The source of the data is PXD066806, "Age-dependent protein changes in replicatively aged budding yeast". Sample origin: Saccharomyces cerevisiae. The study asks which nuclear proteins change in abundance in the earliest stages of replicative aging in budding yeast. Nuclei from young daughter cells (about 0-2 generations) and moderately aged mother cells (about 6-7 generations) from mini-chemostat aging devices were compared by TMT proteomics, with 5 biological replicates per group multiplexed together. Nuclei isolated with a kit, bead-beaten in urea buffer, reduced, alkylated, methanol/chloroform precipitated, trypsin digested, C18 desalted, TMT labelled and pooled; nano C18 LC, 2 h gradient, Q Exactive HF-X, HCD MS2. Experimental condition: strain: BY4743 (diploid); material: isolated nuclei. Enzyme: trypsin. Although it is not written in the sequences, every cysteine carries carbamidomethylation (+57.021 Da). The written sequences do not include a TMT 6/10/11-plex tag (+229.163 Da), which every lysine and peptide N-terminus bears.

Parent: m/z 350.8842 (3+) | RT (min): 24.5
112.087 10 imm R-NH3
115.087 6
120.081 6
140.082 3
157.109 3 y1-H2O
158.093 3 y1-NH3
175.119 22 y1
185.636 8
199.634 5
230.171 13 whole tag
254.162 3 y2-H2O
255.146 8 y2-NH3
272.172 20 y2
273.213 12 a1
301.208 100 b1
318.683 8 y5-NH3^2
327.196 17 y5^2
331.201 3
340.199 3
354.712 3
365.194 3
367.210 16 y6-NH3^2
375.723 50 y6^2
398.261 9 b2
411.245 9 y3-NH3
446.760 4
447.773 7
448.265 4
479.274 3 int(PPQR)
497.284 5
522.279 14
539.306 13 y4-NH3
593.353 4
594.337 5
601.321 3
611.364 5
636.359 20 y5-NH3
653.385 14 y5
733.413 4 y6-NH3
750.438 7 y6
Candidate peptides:
1. APPQRPR (prob. 98%)
Elemental formula: C43[13C]4H80N15[15N]O11 | Calculated monoisotopic mass: 1049.6297 Da | Precursor mass error: +1.0 ppm | Bond coverage: 4 of 6 | Precursor neutral mass: 1049.631 Da | Order not shown by the fragments: P3-R5